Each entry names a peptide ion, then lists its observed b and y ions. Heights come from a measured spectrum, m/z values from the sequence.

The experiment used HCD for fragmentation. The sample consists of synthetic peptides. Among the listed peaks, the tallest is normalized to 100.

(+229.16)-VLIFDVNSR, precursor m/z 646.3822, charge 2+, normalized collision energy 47
175.1190, 56 y1
262.1510, 19 y2
329.2386, 87 b1
376.1939, 29 y3
442.3227, 78 b2
475.2623, 100 y4
555.4067, 42 b3
590.2892, 6 y5
702.4752, 6 b4
737.3577, 6 y6
817.5021, 33 b5
850.4418, 6 y7
916.5705, 2 b6
963.5258, 7 y8
1117.6455, 2 b8

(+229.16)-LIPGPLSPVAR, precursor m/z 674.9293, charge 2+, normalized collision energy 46
175.1190, 29 y1
246.1561, 4 y2
343.2543, 100 b1
345.2245, 1 y3
442.2773, 14 y4
456.3383, 29 b2
529.3093, 8 y5
610.4125, 26 b4
642.3933, 2 y6
739.4461, 5 y7
796.4676, 9 y8
820.5494, 1 b6
893.5203, 37 y9
907.5814, 2 b7
1006.6044, 5 y10

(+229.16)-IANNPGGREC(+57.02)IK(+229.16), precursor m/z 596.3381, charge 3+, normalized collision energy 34
343.2543, 46 b1
376.2757, 100 y1
414.2914, 27 b2
489.3598, 19 y2
505.2906, 5 b8++
528.3343, 52 b3
573.3185, 11 y8++
642.3773, 57 b4
649.3904, 20 y3
722.8801, 26 y11++
778.4330, 21 y4
796.4515, 9 b6
853.4730, 10 b7
1145.6299, 9 y8

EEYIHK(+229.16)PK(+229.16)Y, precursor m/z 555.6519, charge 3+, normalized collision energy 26
182.0812, 4 y1
259.0925, 11 b2
318.6996, 3 y3++
422.1558, 14 b3
497.3285, 41 y4++
515.2820, 71 b6++
535.2399, 3 b4
539.3391, 2 y2
565.8580, 74 y5++
622.4000, 18 y6++
636.3918, 100 y3
672.2988, 11 b5
703.9316, 16 y7++
1029.5566, 1 b6

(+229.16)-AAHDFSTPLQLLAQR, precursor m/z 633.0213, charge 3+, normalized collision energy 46
175.1190, 18 y1
255.1553, 54 b3++
301.2073, 17 b1
303.1775, 4 y2
312.6688, 100 b4++
372.2444, 60 b2
374.2146, 10 y3
386.2030, 9 b5++
429.7190, 3 b6++
487.2987, 13 y4
509.3033, 15 b3
600.3828, 15 y5
624.3303, 35 b4
728.4413, 15 y6
771.3987, 6 b5
841.5254, 10 y7
858.4307, 3 b6
938.5782, 19 y8
1039.6259, 1 y9
1126.6578, 2 y10

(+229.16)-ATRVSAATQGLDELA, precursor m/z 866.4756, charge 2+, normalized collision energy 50
203.1390, 28 y2
301.2073, 100 b1
402.2550, 50 b2
443.7690, 33 b7++
494.2929, 17 b8++
586.8329, 28 b10++
744.4565, 17 b5
815.4937, 22 b6
886.5308, 19 b7
987.5784, 22 b8
1115.6371, 9 b9
1172.6584, 13 b10
1400.7695, 6 b12